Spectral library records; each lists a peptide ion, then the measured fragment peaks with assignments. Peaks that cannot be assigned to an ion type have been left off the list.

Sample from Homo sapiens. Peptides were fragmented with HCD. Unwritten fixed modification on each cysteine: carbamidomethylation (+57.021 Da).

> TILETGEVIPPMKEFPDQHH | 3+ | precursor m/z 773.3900
187.071 34 "int. GE" | 187.145 999 "a2" | 213.087 44 "int. PD" |
215.139 502 "b2" | 243.134 114 "int. LE" | 275.125 39 "y2-H2O" |
286.141 87 "int. GEV" | 288.119 70 "int. ETG" | 293.136 33 "y2" |
328.225 75 "b3" | 344.181 68 "int. LET" | 387.188 115 "int. TGEV" |
403.184 34 "y3-H2O" | 421.195 49 "y3" | 454.247 48 "int. PPMK" |
633.279 138 "y5" | 681.818 623 "y11++" | 730.360 49 "int. PPMKEF" |
738.362 70 "y12++" | 780.342 55 "y6" | 825.428 35 "b8-H2O" |
843.442 37 "b8" | 931.456 136 "y16++" | 986.976 35 "y17-H2O++" |
995.976 99 "y17++" | 1052.514 172 "y18++" | 1265.579 79 "y10" |
1344.628 39 "y11-H2O" | 1362.628 560 "y11" | 1475.709 54 "y12"
Match probability: 0.99

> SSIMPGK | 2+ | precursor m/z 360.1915
129.102 136 "y1-H2O" | 130.086 64 "y1-NH3" | 147.076 217 "a2" |
147.113 148 "y1" | 155.081 43 "int. PG" | 157.061 11 "b2-H2O" |
173.128 88 "int. SI-CO" | 175.071 120 "b2" | 186.124 74 "y2-H2O" |
201.106 19 "int. MP-CO" | 201.124 16 "int. SI" | 204.134 226 "y2" |
217.137 72 "int. IM-CO" | 229.101 34 "int. MP" | 245.132 20 "int. IM" |
270.145 118 "b3-H2O" | 283.177 74 "y3-H2O" | 288.154 13 "b3" |
301.187 999 "y3" | 414.214 72 "y4-H2O" | 432.227 310 "y4" |
545.311 92 "y5" | 632.345 50 "y6"
Match probability: 0.99

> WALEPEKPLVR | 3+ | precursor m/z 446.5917
157.134 158 "int. AL-CO" | 159.092 328 "immonium W" | 175.119 194 "y1" |
183.150 106 "int. PL-CO" | 185.129 137 "int. AL" | 199.108 94 "int. EP-CO" |
211.145 88 "int. PL" | 215.138 63 "int. LE-CO" | 227.103 144 "int. EP" |
230.129 70 "a2" | 242.666 76 "y4++" | 243.134 41 "int. LE" |
257.162 20 "y2-NH3" | 258.124 63 "b2" | 274.188 77 "y2" |
306.714 21 "y5++" | 310.214 34 "int. PLV" | 337.188 35 "int. PEK-H2O" |
355.198 55 "int. PEK" | 387.274 81 "y3" | 419.762 351 "y7++" |
467.303 62 "y4-NH3" | 475.278 163 "y8-H2O++" | 484.326 999 "y4" |
576.343 48 "y10++" | 612.421 277 "y5" | 741.465 104 "y6" |
838.516 416 "y7"
Match probability: 0.99